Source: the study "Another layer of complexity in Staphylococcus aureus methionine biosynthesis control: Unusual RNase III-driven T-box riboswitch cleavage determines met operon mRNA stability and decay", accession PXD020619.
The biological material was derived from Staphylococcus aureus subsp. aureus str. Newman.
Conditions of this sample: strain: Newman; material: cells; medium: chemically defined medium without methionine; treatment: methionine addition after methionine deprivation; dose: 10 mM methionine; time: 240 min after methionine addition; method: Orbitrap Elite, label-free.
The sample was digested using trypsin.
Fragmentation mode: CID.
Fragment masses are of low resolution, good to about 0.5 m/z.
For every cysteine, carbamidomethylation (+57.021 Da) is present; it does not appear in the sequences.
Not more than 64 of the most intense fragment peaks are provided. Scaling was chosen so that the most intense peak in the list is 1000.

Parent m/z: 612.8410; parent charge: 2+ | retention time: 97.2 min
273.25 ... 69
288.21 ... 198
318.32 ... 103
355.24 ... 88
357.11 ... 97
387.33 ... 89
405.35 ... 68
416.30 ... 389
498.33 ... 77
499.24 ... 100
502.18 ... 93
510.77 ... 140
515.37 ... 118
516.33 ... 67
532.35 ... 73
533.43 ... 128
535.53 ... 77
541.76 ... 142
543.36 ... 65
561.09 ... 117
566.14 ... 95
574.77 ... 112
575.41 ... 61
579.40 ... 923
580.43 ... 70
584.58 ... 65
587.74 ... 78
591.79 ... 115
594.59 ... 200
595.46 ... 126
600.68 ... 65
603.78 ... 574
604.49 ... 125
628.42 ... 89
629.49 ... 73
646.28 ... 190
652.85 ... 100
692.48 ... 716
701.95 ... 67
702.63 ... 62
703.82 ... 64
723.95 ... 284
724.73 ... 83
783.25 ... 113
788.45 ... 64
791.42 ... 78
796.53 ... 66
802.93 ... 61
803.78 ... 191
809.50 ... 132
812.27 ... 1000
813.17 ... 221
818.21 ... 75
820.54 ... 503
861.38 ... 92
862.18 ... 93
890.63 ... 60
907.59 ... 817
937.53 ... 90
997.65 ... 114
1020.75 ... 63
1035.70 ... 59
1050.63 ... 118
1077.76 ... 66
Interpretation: FGLSQLYQLR, 99%
Chemical formula: C57H89N15O15
Calculated mass: 1223.6663 Da
Cleavages seen: 9 of 9
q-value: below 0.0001
Species: Staphylococcus aureus
Order taken from the database: none
Fragment annotation: 579.40 [y4]; 907.59 [y7]; 692.48 [y5]; 603.78 [precursor-H2O 2+]; 820.54 [y6]; 416.30 [y3]; 288.21 [y2]; 646.28 [b6]; 510.77 [y8 2+]; 809.50 [b7]; 533.43 [b5]; 1050.63 [b9]; 515.37 [b5-H2O]; 318.32 [b3]; 937.53 [b8]; 628.42 [b6-H2O]; 387.33 [b4-H2O]; 791.42 [b7-H2O]; 580.43 [y4 iso1]; 405.35 [b4]; 1077.76 [y9]; 1020.75 [y8]; 890.63 [y7-NH3]